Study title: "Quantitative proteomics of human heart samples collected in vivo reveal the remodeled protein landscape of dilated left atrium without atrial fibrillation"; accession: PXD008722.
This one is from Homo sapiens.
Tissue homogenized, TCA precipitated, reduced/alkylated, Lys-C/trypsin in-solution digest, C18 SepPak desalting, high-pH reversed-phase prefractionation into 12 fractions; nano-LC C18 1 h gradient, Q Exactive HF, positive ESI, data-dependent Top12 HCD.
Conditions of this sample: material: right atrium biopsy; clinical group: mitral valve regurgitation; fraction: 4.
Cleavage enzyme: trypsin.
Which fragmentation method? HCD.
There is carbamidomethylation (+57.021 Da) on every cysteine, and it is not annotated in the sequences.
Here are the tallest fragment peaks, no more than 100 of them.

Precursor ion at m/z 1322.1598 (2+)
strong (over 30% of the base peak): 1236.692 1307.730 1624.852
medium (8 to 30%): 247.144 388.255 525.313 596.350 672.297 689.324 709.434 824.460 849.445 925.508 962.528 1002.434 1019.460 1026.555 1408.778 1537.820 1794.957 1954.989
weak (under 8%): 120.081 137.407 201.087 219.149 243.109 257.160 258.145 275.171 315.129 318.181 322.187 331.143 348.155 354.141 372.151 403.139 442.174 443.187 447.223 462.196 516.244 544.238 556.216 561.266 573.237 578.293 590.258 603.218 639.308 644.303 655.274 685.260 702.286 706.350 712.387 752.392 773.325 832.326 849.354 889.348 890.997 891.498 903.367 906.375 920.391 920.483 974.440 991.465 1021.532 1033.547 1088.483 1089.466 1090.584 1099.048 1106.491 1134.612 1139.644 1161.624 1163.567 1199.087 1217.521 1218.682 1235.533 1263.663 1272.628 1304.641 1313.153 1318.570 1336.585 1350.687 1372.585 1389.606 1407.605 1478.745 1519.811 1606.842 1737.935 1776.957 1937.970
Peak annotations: y2 (275.171), y3 (388.255), y4 (525.313), y5 (596.350), y6 (709.434), y7 (824.460), y8 (925.508), y9 (1026.555), y10 (1139.644), y11 (1236.692), y12 (1307.730), y13 (1408.778), y14 (1537.820), y15 (1624.852), y16 (1737.935), y17 (1794.957), y18 (1954.989), y20++ (1099.048), y21++ (1163.567), y22++ (1199.087), y23++ (1272.628), b2 (247.144), b3 (318.181), b4 (447.223), b5 (561.266), b6 (689.324), b7 (849.354), b8 (906.375), b9 (1019.460), b10 (1106.491), b11 (1235.533), b12 (1336.585), y2-H2O (257.160), y2-NH3 (258.145), y11-H2O (1218.682), y14-H2O (1519.811), y15-H2O (1606.842), y17-H2O (1776.957), y18-NH3 (1937.970), b5-NH3 (544.238), b6-NH3 (672.297), b7-NH3 (832.326), b8-NH3 (889.348), b9-NH3 (1002.434), b10-H2O (1088.483), b10-NH3 (1089.466), b11-H2O (1217.521), b12-H2O (1318.570), b13-H2O (1389.606), a2 (219.149), a9 (991.465), precursor-H2O++ (1313.153), internal AE (201.087), internal NQ (243.109), internal AEN (315.129), internal LAH (322.187), internal CGL (331.143), internal FAE (348.155), internal ENQ-H2O (354.141), internal ENQ (372.151), internal NQC (403.139), internal AENQ (443.187), internal FAEN (462.196), imm F (120.081)
Possible identities:
1. VFAENQCGLSETAPITTDLAHIQK [very strong]
Modifications: only the fixed ones
Calculated monoisotopic mass: 2642.3010 Da
Error: +1.5 ppm
Matched intensity: 82%
Bonds covered: 22 of 23
Taxon: Homo sapiens
Residues whose order the peaks leave open: Q23-K24